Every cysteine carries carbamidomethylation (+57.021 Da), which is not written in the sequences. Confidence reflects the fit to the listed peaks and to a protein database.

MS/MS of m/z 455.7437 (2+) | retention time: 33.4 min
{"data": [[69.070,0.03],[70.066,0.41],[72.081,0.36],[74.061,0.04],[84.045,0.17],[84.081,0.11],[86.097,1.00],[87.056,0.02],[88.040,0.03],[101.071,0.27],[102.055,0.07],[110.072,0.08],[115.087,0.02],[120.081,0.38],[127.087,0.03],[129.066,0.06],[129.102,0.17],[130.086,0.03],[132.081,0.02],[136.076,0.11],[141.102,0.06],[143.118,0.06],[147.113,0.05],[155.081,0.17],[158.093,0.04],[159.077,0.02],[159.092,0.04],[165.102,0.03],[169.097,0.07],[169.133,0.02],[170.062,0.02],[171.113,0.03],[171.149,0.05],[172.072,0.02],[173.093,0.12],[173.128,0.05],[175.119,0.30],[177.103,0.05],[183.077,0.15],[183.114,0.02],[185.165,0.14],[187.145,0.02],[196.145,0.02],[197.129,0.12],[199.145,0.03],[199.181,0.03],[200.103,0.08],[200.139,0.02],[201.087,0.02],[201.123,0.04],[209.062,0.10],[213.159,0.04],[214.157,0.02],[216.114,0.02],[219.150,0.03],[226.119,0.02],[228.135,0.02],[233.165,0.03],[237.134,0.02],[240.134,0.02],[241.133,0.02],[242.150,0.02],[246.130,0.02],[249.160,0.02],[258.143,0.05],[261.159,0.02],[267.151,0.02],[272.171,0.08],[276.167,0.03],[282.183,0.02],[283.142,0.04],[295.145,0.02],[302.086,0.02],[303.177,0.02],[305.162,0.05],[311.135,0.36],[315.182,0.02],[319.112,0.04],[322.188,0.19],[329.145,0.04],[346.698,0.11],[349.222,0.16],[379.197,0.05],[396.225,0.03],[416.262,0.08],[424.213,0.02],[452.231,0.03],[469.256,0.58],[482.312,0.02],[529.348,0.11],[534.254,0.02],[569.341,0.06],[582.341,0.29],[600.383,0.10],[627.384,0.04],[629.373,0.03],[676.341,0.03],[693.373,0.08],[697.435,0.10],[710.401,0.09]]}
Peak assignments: y1 = 175.119, y2 = 322.188, y3 = 469.256, y4 = 582.341, y5 = 710.401, b2 = 201.087, b3 = 329.145, y1-NH3 = 158.093, y2-NH3 = 305.162, y3-NH3 = 452.231, y5-NH3 = 693.373, b2-H2O = 183.077, b3-H2O = 311.135, a1 = 102.055, a2 = 173.093, int(AQ) = 200.103, int(QI-CO) = 214.157, int(IF-CO) = 233.165, int(QI) = 242.150, int(IF) = 261.159, int(FF-CO) = 267.151, int(FF) = 295.145, Imm-E-H2O = 84.045, Imm-L/I = 86.097, Imm-Q = 101.071, Imm-F = 120.081
Call: EAQIFFR
Probability correct: 0.99
Mods: none
Calculated mass: 909.4709 Da
Precursor error: +2.2 ppm
Matched intensity: 51%
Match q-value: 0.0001
Source protein: TAP42 family protein (TGGT1_218250, S7WHJ6)
Location: 241-247
Order not fixed by the main ion series: E1-A2

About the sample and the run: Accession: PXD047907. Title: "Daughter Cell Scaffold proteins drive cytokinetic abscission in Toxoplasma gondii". Sample species: Toxoplasma gondii GT1. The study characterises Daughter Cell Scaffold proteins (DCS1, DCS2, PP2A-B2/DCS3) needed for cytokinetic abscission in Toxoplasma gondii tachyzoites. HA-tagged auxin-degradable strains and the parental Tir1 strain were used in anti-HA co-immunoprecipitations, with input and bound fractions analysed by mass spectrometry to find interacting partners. Experimental condition: material: tachyzoites. The peptides result from digestion with trypsin. Spectra from Q Exactive.